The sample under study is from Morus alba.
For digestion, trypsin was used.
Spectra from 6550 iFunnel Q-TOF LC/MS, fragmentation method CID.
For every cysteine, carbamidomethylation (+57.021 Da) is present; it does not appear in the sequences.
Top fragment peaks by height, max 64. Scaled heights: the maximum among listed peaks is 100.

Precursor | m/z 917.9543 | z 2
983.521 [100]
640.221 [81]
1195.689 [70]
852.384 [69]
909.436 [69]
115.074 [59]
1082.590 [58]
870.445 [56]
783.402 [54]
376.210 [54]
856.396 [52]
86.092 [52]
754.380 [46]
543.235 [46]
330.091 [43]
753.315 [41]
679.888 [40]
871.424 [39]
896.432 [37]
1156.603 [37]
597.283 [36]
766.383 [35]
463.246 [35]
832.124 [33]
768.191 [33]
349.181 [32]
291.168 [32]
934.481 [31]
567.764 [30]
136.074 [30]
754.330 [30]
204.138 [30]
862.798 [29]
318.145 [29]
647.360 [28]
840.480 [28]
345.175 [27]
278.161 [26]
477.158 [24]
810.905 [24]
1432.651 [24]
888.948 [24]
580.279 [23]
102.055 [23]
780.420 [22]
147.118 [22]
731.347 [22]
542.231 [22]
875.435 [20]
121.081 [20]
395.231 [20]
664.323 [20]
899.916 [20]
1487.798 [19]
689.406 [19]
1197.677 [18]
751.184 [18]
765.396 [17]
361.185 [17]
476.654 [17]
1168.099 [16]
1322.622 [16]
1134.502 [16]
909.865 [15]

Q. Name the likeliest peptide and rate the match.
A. (fo)-GEDFYLVLSHNQLSGK (0.90)

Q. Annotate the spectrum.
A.
ion	m/z
Imm-E	102.055
Imm-Y	136.074
y2	204.138
y3	291.168
b3	330.091
b4	477.158
b5	640.221
y12^2+	679.888
b6	753.315
y7-H2O	765.396
y7-NH3	766.383
y7	783.402
b7	852.384
y8	870.445
y15^2+	875.435
parent-NH3^2+	909.436
y9	983.521
y10	1082.590
y11	1195.689
y13-H2O	1487.798

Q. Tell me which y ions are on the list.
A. y2, y3, y7, y8, y9, y10, y11, y12 and y15.